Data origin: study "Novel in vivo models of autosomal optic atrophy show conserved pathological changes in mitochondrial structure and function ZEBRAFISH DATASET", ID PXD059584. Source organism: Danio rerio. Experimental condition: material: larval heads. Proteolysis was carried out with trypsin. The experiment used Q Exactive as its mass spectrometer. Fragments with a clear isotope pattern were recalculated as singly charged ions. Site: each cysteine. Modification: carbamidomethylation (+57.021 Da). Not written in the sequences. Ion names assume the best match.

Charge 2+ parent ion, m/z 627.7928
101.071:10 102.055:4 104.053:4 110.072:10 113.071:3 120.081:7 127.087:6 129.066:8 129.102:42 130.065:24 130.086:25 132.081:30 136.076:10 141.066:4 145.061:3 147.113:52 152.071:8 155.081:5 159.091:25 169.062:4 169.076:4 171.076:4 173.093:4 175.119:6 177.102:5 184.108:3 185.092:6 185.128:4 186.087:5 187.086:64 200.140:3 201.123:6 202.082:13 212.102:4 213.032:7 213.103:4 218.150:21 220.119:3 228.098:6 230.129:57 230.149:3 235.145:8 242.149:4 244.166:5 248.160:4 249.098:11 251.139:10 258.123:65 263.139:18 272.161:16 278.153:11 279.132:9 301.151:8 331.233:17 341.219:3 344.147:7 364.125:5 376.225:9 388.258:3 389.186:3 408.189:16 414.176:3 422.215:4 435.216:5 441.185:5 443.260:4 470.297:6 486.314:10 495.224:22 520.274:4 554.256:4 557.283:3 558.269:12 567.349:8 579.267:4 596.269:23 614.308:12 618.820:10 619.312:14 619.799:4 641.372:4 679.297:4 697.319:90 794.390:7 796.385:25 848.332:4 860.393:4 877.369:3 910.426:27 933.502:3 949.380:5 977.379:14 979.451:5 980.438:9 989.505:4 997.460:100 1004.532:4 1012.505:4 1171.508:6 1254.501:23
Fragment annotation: 147.113: y1 +K; 248.160: y2 +T; 408.189: y3 +C; 495.224: y4 +S; 596.269: y5 +T; 697.319: y6 +T; 796.385: y7 +V; 910.426: y8 +N; 997.460: y9 +S; 258.123: b2 +AW; 558.269: b5 +SNV; 129.102: y1-H2O; 130.086: y1-NH3; 230.149: y2-H2O; 979.451: y9-H2O; 980.438: y9-NH3; 441.185: b4-H2O; 230.129: a2; 201.123: internal VT; 202.082: internal SN; 301.151: internal SNV; 159.091: imm W
Match: AWSNVTTSCTK
Estimated confidence: almost certain
Not ruled out: none found
Modifications: only the fixed ones
Chemical formula: C52H83N15O19S
Precursor mass error: +0.0 ppm
Share of listed intensity explained: 51%
Bonds covered: 9 of 10
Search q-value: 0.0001
Organism: Danio rerio
Observed mass: 1253.571 Da